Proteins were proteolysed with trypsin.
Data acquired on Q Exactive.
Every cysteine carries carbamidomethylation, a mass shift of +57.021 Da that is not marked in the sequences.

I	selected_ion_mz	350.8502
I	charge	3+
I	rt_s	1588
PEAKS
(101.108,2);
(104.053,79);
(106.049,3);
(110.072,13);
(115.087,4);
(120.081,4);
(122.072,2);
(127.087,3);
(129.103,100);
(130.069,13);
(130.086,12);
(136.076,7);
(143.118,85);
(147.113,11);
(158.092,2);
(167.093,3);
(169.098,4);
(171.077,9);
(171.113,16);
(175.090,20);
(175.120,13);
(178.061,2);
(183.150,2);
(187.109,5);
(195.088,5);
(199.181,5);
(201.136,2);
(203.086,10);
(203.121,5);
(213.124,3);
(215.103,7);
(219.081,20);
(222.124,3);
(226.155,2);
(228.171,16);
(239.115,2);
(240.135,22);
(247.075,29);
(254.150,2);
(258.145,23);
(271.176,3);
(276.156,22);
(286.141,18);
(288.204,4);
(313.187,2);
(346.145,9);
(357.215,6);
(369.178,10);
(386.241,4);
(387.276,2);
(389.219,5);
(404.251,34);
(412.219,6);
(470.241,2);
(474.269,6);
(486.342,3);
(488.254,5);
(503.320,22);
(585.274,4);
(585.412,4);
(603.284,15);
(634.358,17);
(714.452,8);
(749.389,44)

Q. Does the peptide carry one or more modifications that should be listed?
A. The answer is no.

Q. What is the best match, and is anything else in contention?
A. MAVDMVKEK
ID confidence: high
Competing matches: n/a

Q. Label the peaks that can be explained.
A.
| m/z | ion |
|---|---|
| 147.113 | y1+ |
| 276.156 | y2+ |
| 404.251 | y3+ |
| 503.320 | y4+ |
| 634.358 | y5+ |
| 749.389 | y6+ |
| 203.086 | b2+ |
| 129.103 | y1-H2O+ |
| 130.086 | y1-NH3+ |
| 258.145 | y2-H2O+ |
| 130.069 | y2-NH3++ |
| 386.241 | y3-H2O+ |
| 175.090 | a2+ |
| 286.141 | internal AVD |
| 346.145 | internal VDM |
| 357.215 | internal VKE |
| 488.254 | internal MVKE |
| 101.108 | K immonium |
| 104.053 | M immonium |